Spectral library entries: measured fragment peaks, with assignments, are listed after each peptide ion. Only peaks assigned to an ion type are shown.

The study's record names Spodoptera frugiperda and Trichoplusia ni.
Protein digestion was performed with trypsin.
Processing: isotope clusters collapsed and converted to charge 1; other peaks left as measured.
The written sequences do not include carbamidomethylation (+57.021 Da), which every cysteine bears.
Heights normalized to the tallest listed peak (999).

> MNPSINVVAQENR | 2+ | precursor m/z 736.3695
157.097	36	PS-CO internal
167.081	35	PS-H2O internal
175.119	22	y1
185.092	133	PS internal
214.119	30	NV internal
229.064	52	b2-NH3
246.091	238	b2
272.139	27	y2-NH3
280.166	102	PSI-H2O internal
289.163	125	y2
298.178	34	PSI internal
412.220	137	NPSI internal
430.176	40	b4
511.291	138	PSINV internal
546.264	34	y4
617.301	346	y5
716.368	639	y6
739.350	27	b7-NH3
815.446	304	y7
929.481	999	y8
1042.565	425	y9
1129.594	271	y10
1209.615	31	y11-NH3
1226.652	365	y11
Probability correct: 0.99

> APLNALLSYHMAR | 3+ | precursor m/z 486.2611
136.076	87	imm(Y)
141.103	215	a2
157.133	40	AL-CO internal
158.093	48	y1-NH3
169.098	212	b2
175.119	42	y1
183.149	241	PL-CO internal
185.129	35	AL internal
186.088	103	NA internal
211.144	91	PL internal
228.135	129	LN internal
246.157	34	y2
257.632	150	y4++
299.171	311	LNA internal
325.189	92	PLN internal
377.199	206	y3
396.225	43	b4
514.256	306	y4
677.317	122	y5
764.350	999	y6
859.425	30	y7-H2O
877.437	952	y7
990.524	398	y8
1061.555	119	y9
1175.604	360	y10
1288.684	117	y11
Probability correct: 0.99

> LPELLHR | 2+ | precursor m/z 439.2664
175.119	104	y1
183.149	50	a2
199.108	99	PE-CO internal
211.144	42	b2
227.103	143	PE internal
295.151	22	y2-NH3
312.178	75	y2
325.193	23	y5-H2O++
340.187	82	b3
425.263	145	y3
538.347	359	y4
649.380	29	y5-H2O
667.389	495	y5
764.442	999	y6
Probability correct: 0.95

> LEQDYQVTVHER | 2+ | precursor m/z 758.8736
136.075	80	imm(Y)
175.119	81	y1
215.139	341	a2
243.134	222	b2
244.093	218	QD internal
258.108	45	EQ internal
304.161	66	y2
407.156	79	QDY internal
441.220	427	y3
486.222	54	b4
535.214	53	QDYQ internal
540.288	219	y4
641.337	999	y5
740.407	773	y6
851.435	94	y7-NH3
868.464	828	y7
1031.533	770	y8
1146.553	818	y9
1256.604	239	y10-H2O
1257.587	163	y10-NH3
1274.609	539	y10
Probability correct: 0.99

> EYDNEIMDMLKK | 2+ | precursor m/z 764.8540
129.102	399	y1-H2O
130.086	67	y1-NH3
136.076	710	imm(Y)
147.113	226	y1
265.118	999	a2
275.103	343	b2-H2O
275.209	375	y2
293.112	81	b2
359.121	199	DNE internal
360.160	92	IMD internal
378.116	116	MDM internal
388.292	114	y3
390.131	194	b3-H2O
472.201	63	DNEI internal
519.333	240	y4
633.213	629	b5-H2O
634.363	199	y5
878.482	833	y7
990.507	78	y8-NH3
1007.532	389	y8
1104.526	80	y9-NH3
1121.576	284	y9
1236.592	735	y10
Probability correct: 0.99

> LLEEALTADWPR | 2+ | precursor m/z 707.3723
175.119	79	y1
199.181	562	a2
201.088	16	EA internal
215.140	61	LT internal
227.176	328	b2
231.097	27	EE-CO internal
241.082	27	EE-H2O internal
243.134	123	LE internal
255.146	63	y2-NH3
259.092	101	EE internal
272.172	162	y2
312.120	62	EEA-H2O internal
314.172	49	EAL internal
330.131	125	EEA internal
356.219	93	b3
372.178	51	LEE internal
415.216	22	EALT internal
441.227	17	y3-NH3
443.213	102	LEEA internal
458.252	557	y3
485.260	51	b4
528.304	25	a5
556.300	67	b5
573.276	108	y4
644.314	284	y5
745.364	890	y6
840.434	23	y7-H2O
858.448	658	y7
929.484	641	y8
1040.520	76	y9-H2O
1058.528	637	y9
1169.557	174	y10-H2O
1187.571	999	y10
Probability correct: 0.99